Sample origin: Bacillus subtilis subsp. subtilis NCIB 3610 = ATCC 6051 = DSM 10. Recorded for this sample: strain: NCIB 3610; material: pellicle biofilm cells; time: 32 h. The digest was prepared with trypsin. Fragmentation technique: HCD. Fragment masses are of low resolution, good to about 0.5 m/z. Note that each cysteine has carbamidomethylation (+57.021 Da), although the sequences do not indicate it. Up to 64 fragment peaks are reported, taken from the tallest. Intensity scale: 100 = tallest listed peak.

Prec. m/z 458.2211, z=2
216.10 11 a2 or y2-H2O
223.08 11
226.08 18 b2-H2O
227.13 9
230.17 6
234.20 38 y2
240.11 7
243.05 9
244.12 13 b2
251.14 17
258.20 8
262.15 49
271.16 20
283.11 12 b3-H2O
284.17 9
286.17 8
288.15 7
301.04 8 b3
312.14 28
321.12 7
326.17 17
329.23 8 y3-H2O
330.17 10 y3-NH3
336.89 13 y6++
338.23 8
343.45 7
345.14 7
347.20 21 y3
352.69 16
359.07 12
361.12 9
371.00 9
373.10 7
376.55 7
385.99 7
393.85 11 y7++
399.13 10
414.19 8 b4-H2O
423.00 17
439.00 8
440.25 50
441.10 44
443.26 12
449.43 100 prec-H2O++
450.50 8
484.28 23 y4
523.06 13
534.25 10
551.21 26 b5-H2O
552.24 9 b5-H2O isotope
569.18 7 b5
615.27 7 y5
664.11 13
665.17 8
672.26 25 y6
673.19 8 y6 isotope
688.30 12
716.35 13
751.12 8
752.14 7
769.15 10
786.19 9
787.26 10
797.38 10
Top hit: ENGMHISK
Match confidence: 0.99
Modifications: none
Molecular formula: C37H62N12O13S
Calculated mass: 914.4280 Da
Precursor mass error: -0.4 ppm
Matched intensity: 40%
Bonds covered: 6 of 7
Observed mass: 914.428 Da
Order not fixed by the main ion series: S7-K8